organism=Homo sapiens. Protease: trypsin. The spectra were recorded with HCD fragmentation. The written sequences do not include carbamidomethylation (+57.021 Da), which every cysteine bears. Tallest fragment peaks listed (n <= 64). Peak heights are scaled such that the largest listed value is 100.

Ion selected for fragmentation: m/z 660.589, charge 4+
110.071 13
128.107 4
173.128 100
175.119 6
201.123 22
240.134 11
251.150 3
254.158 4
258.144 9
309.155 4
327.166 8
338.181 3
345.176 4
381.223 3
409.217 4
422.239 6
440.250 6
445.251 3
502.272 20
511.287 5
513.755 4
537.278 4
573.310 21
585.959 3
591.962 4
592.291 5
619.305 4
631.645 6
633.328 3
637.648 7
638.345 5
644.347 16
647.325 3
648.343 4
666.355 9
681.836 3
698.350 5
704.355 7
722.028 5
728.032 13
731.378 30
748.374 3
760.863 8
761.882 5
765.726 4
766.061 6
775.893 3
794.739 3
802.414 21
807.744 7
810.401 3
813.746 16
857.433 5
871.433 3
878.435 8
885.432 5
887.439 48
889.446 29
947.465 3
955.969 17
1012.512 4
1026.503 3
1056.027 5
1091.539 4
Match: SLGSLASLHPRPGEGPGHSASAAGAQAR
P(correct): 99%
Lower-ranked matches: none
Chemical formula: C110H179N39O37; Calculated monoisotopic mass: 2638.3324 Da; Protein: Zinc finger protein 219 (ZNF219, Q9P2Y4); Species: Homo sapiens
Annotation:
mz,ion
110.071,Imm-H
173.128,a2
175.119,y1
201.123,b2
240.134,b3-H2O
251.150,int LH
254.158,int PR
258.144,b3
327.166,b4-H2O
338.181,int SLH
345.176,b4
409.217,int ASLH
440.250,b5-H2O
445.251,y4
502.272,y5
511.287,b6-H2O
513.755,y11²⁺
537.278,int PRPGE
573.310,y6
591.962,y19³⁺
592.291,y19³⁺ iso1
619.305,y14²⁺
637.648,y20³⁺
644.347,y7
704.355,y22³⁺
728.032,y23³⁺
731.378,y8
760.863,y17²⁺
765.726,y24³⁺
766.061,y24³⁺ iso1
794.739,y25³⁺
802.414,y9
813.746,y26³⁺
871.433,y10-H2O
878.435,y19-H2O²⁺
887.439,y19²⁺
889.446,y10
955.969,y20²⁺
1012.512,y21²⁺
1026.503,y11
1056.027,y22²⁺
1091.539,y23²⁺